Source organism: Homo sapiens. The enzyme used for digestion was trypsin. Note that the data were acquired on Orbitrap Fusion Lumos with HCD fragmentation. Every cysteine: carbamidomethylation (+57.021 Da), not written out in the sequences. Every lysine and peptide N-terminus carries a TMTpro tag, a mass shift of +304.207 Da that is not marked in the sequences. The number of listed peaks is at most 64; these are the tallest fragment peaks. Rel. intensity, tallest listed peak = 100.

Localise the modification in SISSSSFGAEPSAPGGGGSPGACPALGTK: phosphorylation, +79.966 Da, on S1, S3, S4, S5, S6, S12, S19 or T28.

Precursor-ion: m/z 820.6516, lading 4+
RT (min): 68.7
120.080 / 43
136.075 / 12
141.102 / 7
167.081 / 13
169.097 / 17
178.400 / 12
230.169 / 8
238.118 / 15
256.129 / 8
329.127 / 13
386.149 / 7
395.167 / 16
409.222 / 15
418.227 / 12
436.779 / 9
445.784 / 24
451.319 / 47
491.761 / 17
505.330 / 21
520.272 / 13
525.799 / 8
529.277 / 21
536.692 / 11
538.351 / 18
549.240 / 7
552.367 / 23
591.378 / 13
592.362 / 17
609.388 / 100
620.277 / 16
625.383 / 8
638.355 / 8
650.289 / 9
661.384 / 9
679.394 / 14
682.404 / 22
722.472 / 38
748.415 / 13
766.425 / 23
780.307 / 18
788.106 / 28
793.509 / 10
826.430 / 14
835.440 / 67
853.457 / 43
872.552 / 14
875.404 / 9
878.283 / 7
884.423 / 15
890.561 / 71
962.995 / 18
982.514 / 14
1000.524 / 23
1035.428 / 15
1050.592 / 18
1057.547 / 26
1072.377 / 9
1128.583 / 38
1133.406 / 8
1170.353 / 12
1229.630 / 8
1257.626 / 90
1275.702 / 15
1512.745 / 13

The site that agrees with y16++ at 884.423 and b13+ at 1512.745 is S19 and not S12. There is a fit between y3+ at 609.388, y4+ at 722.472 and y6+ at 890.561 and S19, and none between y3+ at 609.388, y4+ at 722.472 and y6+ at 890.561 and T28. The modification must be on S19, not on S6, to fit b6+ at 853.457, b9+ at 1128.583 and b10+ at 1257.626. SISSSSFGAEPSAPGGGGS[Phospho]PGACPALGTK, with S19 as the site.

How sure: probable
Peak labels:
451.319  y1+
552.367  y2+
609.388  y3+
722.472  y4+
793.509  y5+
890.561  y6+
445.784  y6++
1050.592  y7+
525.799  y7++
1275.702  y10+
638.355  y10++
884.423  y16++
505.330  b2+
592.362  b3+
679.394  b4+
766.425  b5+
853.457  b6+
1000.524  b7+
1057.547  b8+
1128.583  b9+
1257.626  b10+
1512.745  b13+
591.378  y3-H2O+
872.552  y6-H2O+
436.779  y6-H2O++
962.995  y19-H3PO4++
661.384  b4-H2O+
748.415  b5-H2O+
835.440  b6-H2O+
982.514  b7-H2O+
1229.630  a10+
141.102  internal-AP-CO
169.097  internal-AP
238.118  internal-PSA-H2O
256.129  internal-PSA
329.127  internal-ACP
386.149  internal-PGAC
120.080  imm. F